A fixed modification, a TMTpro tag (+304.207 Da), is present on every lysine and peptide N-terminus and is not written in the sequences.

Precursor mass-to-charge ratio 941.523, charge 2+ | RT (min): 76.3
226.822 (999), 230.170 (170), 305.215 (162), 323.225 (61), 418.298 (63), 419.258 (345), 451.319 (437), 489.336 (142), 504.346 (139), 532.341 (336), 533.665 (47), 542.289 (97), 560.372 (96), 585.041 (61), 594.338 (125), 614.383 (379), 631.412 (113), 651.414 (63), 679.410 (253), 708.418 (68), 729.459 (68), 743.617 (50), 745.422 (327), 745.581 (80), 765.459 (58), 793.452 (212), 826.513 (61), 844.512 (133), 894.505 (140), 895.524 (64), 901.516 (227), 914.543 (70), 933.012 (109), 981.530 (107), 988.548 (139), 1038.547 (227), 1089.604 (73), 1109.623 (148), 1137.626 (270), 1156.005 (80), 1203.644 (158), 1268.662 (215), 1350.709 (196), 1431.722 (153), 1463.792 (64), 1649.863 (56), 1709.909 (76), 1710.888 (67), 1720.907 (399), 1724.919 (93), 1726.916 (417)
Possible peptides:
1) NLFNTSGVMYK (confidence 99%)
Modified residues: only the fixed ones | Theoretical neutral mass: 1881.0316 Da | Intensity explained: 57% | Backbone bonds with an ion: 10 of 10 | Measured neutral mass: 1881.031 Da | Residues the ladder does not order: none
Assignments: 305.215 = whole tag, 419.258 = b1, 451.319 = y1, 504.346 = a2, 532.341 = b2, 614.383 = y2, 651.414 = a3, 679.410 = b3, 745.422 = y3, 765.459 = a4, 793.452 = b4, 894.505 = b5, 901.516 = y5, 933.012 = p-NH3(2+), 981.530 = b6, 988.548 = y6, 1038.547 = b7, 1089.604 = y7, 1109.623 = a8, 1137.626 = b8, 1203.644 = y8, 1268.662 = b9, 1350.709 = y9, 1431.722 = b10, 1463.792 = y10

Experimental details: Organism(s): Bdellovibrio bacteriovorus HD100. Experimental condition: strain: HD100 and K-12 MG1655; material: cell pellet; genotype: wild type; medium: Ca/HEPES buffer. Protease: trypsin. Source instrument: Orbitrap Fusion Lumos.